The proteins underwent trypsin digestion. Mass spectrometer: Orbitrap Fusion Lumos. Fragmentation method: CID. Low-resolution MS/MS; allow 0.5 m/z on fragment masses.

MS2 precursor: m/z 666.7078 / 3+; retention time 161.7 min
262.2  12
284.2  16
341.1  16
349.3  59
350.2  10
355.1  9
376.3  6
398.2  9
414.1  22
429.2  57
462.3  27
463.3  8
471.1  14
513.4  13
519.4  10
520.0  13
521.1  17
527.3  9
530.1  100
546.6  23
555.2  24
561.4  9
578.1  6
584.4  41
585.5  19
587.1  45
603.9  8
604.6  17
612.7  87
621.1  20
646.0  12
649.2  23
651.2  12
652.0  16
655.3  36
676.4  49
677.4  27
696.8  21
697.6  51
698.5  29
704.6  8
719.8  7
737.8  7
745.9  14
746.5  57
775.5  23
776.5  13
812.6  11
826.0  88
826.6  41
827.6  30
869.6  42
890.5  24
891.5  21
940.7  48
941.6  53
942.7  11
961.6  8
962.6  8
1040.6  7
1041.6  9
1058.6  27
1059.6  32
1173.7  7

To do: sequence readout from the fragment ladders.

A neutral mass of 1997.102 Da follows from the precursor at m/z 666.7078 with charge 3+.

y ladder as read from the C-terminus, with water plus a proton (19.018) as the base:
y2 262.2: +243.2 = maybe D + Q, or E + N, or G + W, or R + S; order not shown
y3 349.3: +87.1 = S
y4 462.3: +113.0 = L/I
y5 561.4: +99.1 = V
y6 676.4: +115.0 = a gap consistent with D
y7 775.5: +99.1 = V
y8 890.5: +115.0 = D
y9 961.6: +71.1 = A
y10 1058.6: +97.0 = P
Intact peptide (MH+) less the final y ion: 939.5 = residues left unassigned

Take a proton (1.007) as the start and read the b series from the N-terminus:
b? 513.4: +512.4 = maybe P + W, after taking off the terminal +229.16; order not shown
b? 584.4: +71.0 = A
b? 697.6: +113.2 = L/I
b? 826.6: +129.0 = E
b? 940.7: +114.1 = N

The steps fix <gap 512.4>ALENPADV<gap 115.0>VLS<gap 243.2>, where a mass stands for residues that they leave open. Read L as L or I.

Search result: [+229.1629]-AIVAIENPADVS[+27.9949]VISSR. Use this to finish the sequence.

512.4 Da is [+229.1629]-AIV, whose residues add up to 512.353.
115.0 Da is S[+27.9949], whose residues add up to 115.027.
243.2 Da is SR, whose residues add up to 243.133.
Its calculated mass is 1997.100 Da, and the precursor gives 1997.102.

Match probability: 90%
Peak assignments: 262.2 -> y2 | 349.3 -> y3 | 350.2 -> y3 13C | 462.3 -> y4 | 463.3 -> y4 13C | 513.4 -> b3 | 519.4 -> b8²⁺ | 530.1 -> y10²⁺ | 555.2 -> b9²⁺ | 561.4 -> y5 | 584.4 -> b4 | 585.5 -> b4 13C | 587.1 -> y11²⁺ | 612.7 -> b10²⁺ | 676.4 -> y6 | 677.4 -> y6 13C | 697.6 -> b5 | 698.5 -> b5 13C | 719.8 -> b12²⁺ | 775.5 -> y7 | 776.5 -> y7 13C | 826.0 -> b14²⁺ | 826.6 -> b6 | 890.5 -> y8 | 940.7 -> b7 | 961.6 -> y9 | 1040.6 -> y10-H2O | 1041.6 -> y10-NH3 | 1058.6 -> y10